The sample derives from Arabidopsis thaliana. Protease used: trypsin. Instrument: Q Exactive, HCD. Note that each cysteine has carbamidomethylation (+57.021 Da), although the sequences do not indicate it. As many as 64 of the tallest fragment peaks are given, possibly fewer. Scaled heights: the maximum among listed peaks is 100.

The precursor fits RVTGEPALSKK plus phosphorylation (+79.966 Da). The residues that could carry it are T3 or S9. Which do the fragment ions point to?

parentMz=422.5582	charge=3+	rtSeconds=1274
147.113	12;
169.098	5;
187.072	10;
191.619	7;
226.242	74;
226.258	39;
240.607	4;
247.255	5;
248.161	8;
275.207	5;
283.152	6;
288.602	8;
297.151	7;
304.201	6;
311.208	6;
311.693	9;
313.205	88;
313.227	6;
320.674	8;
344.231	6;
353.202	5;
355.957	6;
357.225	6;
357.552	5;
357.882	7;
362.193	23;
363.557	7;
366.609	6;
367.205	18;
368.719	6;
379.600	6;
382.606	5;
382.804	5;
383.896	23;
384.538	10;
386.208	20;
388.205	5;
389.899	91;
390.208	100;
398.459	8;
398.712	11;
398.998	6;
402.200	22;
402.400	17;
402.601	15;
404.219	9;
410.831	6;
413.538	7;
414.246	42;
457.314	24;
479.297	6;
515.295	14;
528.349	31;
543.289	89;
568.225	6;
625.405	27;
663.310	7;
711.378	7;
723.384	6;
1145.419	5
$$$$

RVTGEPALS(+79.97)KK, modified at S9. y6^2 at 362.193, b4 at 414.246 and b5 at 543.289 will fit S9 but will not fit T3.

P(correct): 0.99
Explained peaks:
147.113 → y1
275.207 → y2
723.384 → y6
362.193 → y6^2
357.225 → b3
414.246 → b4
543.289 → b5
320.674 → b6^2
711.378 → b7
344.231 → y3-H3PO4
457.314 → y4-H3PO4
528.349 → y5-H3PO4
625.405 → y6-H3PO4
313.205 → y6-H3PO4^2
404.219 → b8-NH3^2
515.295 → a5
389.899 → p-H3PO4^3
169.098 → PA internal
187.072 → GE internal